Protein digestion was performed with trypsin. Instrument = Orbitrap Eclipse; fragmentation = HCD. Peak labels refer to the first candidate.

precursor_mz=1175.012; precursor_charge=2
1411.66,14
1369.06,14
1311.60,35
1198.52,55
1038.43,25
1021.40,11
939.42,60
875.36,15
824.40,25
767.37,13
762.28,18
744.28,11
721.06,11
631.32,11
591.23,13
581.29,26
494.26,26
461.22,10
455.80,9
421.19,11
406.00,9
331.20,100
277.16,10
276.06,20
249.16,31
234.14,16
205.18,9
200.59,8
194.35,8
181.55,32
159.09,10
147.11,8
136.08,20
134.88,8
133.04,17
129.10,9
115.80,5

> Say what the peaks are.
147.11 -> y1 +K, 234.14 -> y2 +S, 331.20 -> y3 +P, 494.26 -> y4 +Y, 581.29 -> y5 +S, 767.37 -> y6 +W, 824.40 -> y7 +G, 939.42 -> y8 +D, 1198.52 -> y10 +C(+57.02)V, 1311.60 -> y11 +I, 277.16 -> b2 +YI, 129.10 -> y1-H2O, 1021.40 -> b9-NH3, 249.16 -> a2, 276.06 -> int C(+57.02)D, 133.04 -> imm(C(cam)), 136.08 -> imm(Y), 159.09 -> imm(W)

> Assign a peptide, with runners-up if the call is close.
YIC(+57.02)DSEGNVIC(+57.02)VDGWSYPSK
Certainty: 0.99
Runners-up: n/a

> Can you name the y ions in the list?
y1, y2, y3, y4, y5, y6, y7, y8, y10 and y11.

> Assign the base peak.
The ion y3 gives the peak at m/z 331.20; it corresponds to the last 3 residues (PSK), charge 1+.